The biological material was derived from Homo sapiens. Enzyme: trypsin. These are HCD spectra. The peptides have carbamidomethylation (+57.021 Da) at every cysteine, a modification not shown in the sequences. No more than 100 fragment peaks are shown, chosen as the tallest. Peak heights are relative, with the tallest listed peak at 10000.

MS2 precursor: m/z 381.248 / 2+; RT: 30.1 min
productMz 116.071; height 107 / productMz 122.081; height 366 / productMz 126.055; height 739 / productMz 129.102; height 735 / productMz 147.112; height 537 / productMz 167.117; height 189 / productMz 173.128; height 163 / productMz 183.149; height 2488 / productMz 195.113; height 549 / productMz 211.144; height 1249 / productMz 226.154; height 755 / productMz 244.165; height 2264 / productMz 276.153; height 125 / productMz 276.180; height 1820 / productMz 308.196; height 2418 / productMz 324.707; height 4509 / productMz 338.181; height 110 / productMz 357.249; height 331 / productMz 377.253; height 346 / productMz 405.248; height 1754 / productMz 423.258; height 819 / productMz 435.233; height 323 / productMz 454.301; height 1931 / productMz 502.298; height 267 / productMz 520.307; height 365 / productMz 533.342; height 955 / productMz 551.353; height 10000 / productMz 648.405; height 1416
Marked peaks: 147.112: y1, 244.165: y2, 357.249: y3, 454.301: y4, 551.353: y5, 276.180: y5(2+), 648.405: y6, 324.707: y6(2+), 211.144: b2, 308.196: b3, 405.248: b4, 129.102: y1-H2O, 226.154: y2-H2O, 183.149: a2, 377.253: a4, 167.117: internal PP-CO, 195.113: internal PP, 502.298: internal PPPLP
Ranked matches:
1. IPPPLPK (confident, 98%)
Formula: C38H64N8O8
Matched intensity: 89%
Bond coverage: 6 of 6
Observed mass: 760.481 Da
Order not fixed by the main ion series: none